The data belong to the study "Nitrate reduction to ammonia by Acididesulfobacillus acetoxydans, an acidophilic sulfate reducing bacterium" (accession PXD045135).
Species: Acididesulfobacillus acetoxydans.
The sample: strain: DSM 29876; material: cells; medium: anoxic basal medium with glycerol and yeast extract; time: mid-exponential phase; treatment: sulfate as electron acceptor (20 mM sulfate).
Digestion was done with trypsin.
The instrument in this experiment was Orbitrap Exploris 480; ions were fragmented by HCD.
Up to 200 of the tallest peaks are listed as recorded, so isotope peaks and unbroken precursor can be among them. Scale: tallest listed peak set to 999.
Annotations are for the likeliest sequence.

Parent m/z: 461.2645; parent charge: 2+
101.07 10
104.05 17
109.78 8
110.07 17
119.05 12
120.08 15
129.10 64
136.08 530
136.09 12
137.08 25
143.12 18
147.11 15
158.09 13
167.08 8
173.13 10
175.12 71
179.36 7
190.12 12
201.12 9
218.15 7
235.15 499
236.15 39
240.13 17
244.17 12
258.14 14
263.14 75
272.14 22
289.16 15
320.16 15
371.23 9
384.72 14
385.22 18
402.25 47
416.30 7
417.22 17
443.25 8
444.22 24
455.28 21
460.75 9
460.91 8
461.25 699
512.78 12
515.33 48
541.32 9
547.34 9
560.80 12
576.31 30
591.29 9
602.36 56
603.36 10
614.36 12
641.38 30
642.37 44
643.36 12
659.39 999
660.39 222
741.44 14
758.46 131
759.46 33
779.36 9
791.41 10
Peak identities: 175.12 (y1), 289.16 (y2), 402.25 (y3), 515.33 (y4), 602.36 (y5), 659.39 (y6), 758.46 (y7), 263.14 (b2), 320.16 (b3), 158.09 (y1-17), 272.14 (y2-17), 385.22 (y3-17), 641.38 (y6-18), 741.44 (y7-17), 235.15 (a2), 240.13 (int GSL-18), 258.14 (int GSL), 136.08 (imm Y), 137.08 (imm Y iso1), 236.15 (a2 iso1), 603.36 (y5 iso1), 660.39 (y6 iso1), 759.46 (y7 iso1)
Candidates, best first:
1. YVGSLLNR 0.99
Modifications: none; Mass error: +7.0 ppm; Share of listed intensity explained: 70%; Cleavages seen: 7 of 7; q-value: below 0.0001; From protein: PrkA serine protein kinase C-terminal domain (DEACI_1900, A0A8S0XBH5); Protein positions: 626-633; Protein's organism: Acididesulfobacillus acetoxydans